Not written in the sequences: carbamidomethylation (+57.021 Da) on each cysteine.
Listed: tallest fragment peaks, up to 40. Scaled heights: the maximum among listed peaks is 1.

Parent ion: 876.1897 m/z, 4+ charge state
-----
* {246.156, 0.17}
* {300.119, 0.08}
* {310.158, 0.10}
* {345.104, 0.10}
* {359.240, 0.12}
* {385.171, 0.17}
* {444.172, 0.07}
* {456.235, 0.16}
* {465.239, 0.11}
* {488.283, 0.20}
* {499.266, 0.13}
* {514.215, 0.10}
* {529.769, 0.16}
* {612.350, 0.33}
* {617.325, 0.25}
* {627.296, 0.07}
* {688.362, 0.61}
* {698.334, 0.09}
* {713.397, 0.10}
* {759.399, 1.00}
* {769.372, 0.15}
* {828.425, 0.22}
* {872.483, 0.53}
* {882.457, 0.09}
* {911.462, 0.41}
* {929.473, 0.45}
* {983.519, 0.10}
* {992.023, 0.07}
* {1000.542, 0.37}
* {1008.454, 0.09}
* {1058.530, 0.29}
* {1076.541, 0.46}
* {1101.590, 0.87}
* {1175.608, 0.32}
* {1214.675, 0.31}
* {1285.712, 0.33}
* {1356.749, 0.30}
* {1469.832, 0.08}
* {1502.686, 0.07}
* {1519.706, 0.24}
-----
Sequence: HTLFITDTFVNDDPTADELAAITQLAAEEIAR, probability 99%
Monoisotopic mass: 3500.7311 Da; Mass error: -0.4 ppm; Matched intensity: 95%; Bond coverage: 21 of 31; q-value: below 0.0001; Protein match: Malic enzyme (NADP) (maeB, Q0KCX7); Protein positions: 606-637; Organism: Cupriavidus necator; Precursor neutral mass: 3500.730 Da; Order taken from the database: H1-F4, N11-D13, P14-E18, A31-R32
What each peak is: 246.156 = y2, 359.240 = y3, 488.283 = y4, 617.325 = y5, 688.362 = y6, 759.399 = y7, 872.483 = y8, 1000.542 = y9, 1101.590 = y10, 1214.675 = y11, 1285.712 = y12, 1356.749 = y13, 1469.832 = y14, 992.023 = y19^2+, 499.266 = b4, 612.350 = b5, 713.397 = b6, 828.425 = b7, 929.473 = b8, 465.239 = b8^2+, 1076.541 = b9, 1175.608 = b10, 1519.706 = b13, 983.519 = y9-17, 911.462 = b8-18, 456.235 = b8-18^2+, 1058.530 = b9-18, 529.769 = b9-18^2+, 1502.686 = b13-17, 1008.454 = b18-17^2+, 345.104 = int. NDD, 385.171 = int. DPTA, 444.172 = int. VNDD, 514.215 = int. PTADE, 627.296 = int. PTADEL

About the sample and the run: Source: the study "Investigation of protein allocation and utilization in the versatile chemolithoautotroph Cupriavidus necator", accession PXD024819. Organism(s): Cupriavidus necator H16. The study asks how the chemolithoautotroph Cupriavidus necator H16 allocates its proteome across growth conditions. Cells were grown in chemostats limited by fructose, formate, succinate or ammonium, with the dilution (growth) rate raised stepwise from 0.05 to 0.25 per hour. Steady-state proteomes were quantified label-free and used to constrain a resource balance analysis model. The sample: strain: H16 (DSM 428); genome: GCA_000009285.2; material: whole cells; setting: chemostat steady state; medium: minimal medium, ammonium limitation (fructose carbon source); dilution rate: 0.20 per hour. The protein sample was treated with trypsin for digestion. Instrument and fragmentation method: Q Exactive HF, HCD.